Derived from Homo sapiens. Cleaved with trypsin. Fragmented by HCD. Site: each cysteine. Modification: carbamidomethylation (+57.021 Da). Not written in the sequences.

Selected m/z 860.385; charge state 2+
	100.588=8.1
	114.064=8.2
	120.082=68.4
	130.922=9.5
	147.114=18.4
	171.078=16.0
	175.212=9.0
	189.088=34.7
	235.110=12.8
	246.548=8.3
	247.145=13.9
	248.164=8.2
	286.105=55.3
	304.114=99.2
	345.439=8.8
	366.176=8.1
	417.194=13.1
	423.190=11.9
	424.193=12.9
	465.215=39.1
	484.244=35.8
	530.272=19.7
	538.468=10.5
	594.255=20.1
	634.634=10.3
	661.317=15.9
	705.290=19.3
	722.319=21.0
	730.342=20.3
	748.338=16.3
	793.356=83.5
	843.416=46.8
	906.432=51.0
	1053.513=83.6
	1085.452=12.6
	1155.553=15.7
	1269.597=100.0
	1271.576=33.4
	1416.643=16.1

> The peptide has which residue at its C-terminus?
Residue: lysine (K).

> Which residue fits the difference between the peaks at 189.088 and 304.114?
Observed 115.026, residue mass 115.027, matched to aspartate (D).

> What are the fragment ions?
120.082 = Imm-F | 147.114 = y1 | 171.078 = b2-H2O | 189.088 = b2 | 248.164 = y2 | 286.105 = b3-H2O | 304.114 = b3 | 465.215 = y4 | 594.255 = y5 | 705.290 = y6-NH3 | 722.319 = y6 | 793.356 = y7 | 906.432 = y8 | 1053.513 = y9 | 1269.597 = y11 | 1416.643 = y12

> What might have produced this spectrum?
TSDFN[Deamidated]TFLAQEGCTK - 99%

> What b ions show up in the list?
b2 and b3.

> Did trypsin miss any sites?
It has none.

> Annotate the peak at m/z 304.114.
At m/z 304.114 the ion is b3, which denotes the first 3 residues (TSD), charge 1+.

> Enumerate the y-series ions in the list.
y1, y2, y4, y5, y6, y7, y8, y9, y11 and y12.